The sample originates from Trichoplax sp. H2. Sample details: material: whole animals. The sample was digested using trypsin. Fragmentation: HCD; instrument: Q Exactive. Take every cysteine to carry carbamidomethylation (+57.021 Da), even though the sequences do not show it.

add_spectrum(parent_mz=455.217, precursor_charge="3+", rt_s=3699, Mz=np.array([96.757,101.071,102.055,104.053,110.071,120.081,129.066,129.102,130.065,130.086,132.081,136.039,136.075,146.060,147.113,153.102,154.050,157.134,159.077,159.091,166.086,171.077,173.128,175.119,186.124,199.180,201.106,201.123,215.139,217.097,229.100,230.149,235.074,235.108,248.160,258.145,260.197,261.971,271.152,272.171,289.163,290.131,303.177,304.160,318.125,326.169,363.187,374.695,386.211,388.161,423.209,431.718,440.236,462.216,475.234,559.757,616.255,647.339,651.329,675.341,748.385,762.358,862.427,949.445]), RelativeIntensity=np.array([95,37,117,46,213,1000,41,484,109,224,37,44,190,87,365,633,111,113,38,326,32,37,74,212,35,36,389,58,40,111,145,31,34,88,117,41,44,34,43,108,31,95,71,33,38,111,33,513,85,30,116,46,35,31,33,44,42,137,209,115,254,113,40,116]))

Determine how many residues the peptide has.
12 residues long.

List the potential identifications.
PMWSNPPNHGAR [99%]

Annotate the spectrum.
374.695	y7 2+
201.106	a2
159.091	immonium W
748.385	y7
110.071	immonium H
175.119	y1
651.329	y6
229.100	b2
423.209	y4-NH3
326.169	y6 2+
303.177	y3
104.053	immonium M
431.718	y8 2+
616.255	b5
862.427	y8
440.236	y4
475.234	y9 2+
388.161	internal-WSN

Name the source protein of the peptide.
Aspartate aminotransferase (TRIADDRAFT_51058, B3SB31, Trichoplax adhaerens), residues 289 to 300.

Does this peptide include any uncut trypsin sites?
Missed sites: 0.

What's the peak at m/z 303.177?
At m/z 303.177 the ion is y3, which denotes the last 3 residues (GAR), charge 1+.

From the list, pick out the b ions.
b2 and b5.